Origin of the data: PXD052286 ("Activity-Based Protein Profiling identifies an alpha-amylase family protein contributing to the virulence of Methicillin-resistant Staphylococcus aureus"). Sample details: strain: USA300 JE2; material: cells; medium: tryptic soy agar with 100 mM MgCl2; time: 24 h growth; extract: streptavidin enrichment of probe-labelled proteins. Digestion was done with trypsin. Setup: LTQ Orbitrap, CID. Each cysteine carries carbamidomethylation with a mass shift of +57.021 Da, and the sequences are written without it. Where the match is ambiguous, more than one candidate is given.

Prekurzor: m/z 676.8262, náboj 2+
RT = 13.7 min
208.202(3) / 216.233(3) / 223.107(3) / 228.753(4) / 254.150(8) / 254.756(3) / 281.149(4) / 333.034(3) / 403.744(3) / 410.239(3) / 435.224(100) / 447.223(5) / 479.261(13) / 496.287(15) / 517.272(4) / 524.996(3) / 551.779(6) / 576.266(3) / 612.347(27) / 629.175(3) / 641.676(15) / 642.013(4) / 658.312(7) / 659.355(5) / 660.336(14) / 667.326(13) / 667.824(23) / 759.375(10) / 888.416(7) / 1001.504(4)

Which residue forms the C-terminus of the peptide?
K, lysine.

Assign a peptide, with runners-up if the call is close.
SYTIENQQQNK 99%

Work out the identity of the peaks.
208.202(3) unknown / 216.233(3) unknown / 223.107(3) a2 / 228.753(4) unknown / 254.150(8) unknown / 254.756(3) unknown / 281.149(4) unknown / 333.034(3) unknown / 403.744(3) unknown / 410.239(3) unknown / 435.224(100) unknown / 447.223(5) b4-H2O / 479.261(13) unknown / 496.287(15) unknown / 517.272(4) y4 / 524.996(3) unknown / 551.779(6) y9^2+ / 576.266(3) b5-H2O / 612.347(27) unknown / 629.175(3) unknown / 641.676(15) unknown / 642.013(4) unknown / 658.312(7) unknown / 659.355(5) unknown / 660.336(14) unknown / 667.326(13) unknown / 667.824(23) parent-H2O^2+ / 759.375(10) y6 / 888.416(7) y7 / 1001.504(4) y8

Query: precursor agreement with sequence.
A theoretical m/z of 676.8257 puts the error at +0.8 ppm.

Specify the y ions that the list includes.
y4, y6, y7, y8 and y9.